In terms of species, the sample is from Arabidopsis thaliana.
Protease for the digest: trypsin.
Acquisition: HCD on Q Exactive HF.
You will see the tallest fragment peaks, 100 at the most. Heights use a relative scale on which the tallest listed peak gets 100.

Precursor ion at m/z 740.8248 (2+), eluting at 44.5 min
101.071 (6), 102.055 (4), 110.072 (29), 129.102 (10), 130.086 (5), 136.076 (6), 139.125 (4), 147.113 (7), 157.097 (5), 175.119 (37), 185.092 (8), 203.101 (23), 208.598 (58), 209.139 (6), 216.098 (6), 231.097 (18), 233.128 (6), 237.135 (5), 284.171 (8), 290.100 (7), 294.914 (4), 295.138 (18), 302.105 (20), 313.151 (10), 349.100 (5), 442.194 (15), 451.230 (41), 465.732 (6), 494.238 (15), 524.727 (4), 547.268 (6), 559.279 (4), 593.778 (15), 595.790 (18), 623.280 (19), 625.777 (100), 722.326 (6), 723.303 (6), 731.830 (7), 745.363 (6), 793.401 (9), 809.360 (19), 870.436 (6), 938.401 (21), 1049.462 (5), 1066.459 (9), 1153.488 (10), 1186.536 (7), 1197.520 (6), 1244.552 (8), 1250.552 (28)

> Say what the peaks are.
{"y1": 175.119, "y4": 494.238, "y5": 623.280, "y6": 809.360, "y7": 938.401, "y8": 1066.459, "y9": 1153.488, "y10": 1250.552, "y10++": 625.777, "b2": 231.097, "y5-CH4SO": 559.279, "y6-CH4SO": 745.363, "y8-H2O++": 524.727, "y10-CH4SO++": 593.778, "a2": 203.101, "int. PS-CO": 157.097, "int. PS": 185.092, "int. SQ": 216.098, "int. PSQ-H2O": 295.138, "int. PSQ": 313.151, "int. EPSQ": 442.194, "imm(Q)": 101.071, "imm(E)": 102.055}

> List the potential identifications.
TEPSQEWETM[+15.9949]AR [very strong]

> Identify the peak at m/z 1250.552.
m/z: 1250.552 | Ion: y10 | Description: the last 10 residues (PSQEWETMAR), charge 1+